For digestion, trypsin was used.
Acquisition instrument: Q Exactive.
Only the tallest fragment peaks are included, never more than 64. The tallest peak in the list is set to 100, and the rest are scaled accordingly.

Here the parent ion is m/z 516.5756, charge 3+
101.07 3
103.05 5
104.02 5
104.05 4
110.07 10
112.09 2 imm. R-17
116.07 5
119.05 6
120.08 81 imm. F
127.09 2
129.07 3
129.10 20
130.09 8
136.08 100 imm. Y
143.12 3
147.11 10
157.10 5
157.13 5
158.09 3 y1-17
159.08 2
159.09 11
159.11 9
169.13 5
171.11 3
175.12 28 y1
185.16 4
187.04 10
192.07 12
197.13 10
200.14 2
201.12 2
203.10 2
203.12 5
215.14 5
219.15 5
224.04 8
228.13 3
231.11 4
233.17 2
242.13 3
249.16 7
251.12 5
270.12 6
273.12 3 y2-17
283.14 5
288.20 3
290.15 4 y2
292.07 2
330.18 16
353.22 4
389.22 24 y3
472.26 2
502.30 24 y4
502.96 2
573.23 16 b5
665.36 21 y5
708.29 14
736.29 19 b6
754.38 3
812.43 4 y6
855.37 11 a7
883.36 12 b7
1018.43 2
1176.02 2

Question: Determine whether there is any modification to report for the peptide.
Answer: None to report.

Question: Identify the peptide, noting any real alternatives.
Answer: RDEDGYFYIVDR
How sure: 0.99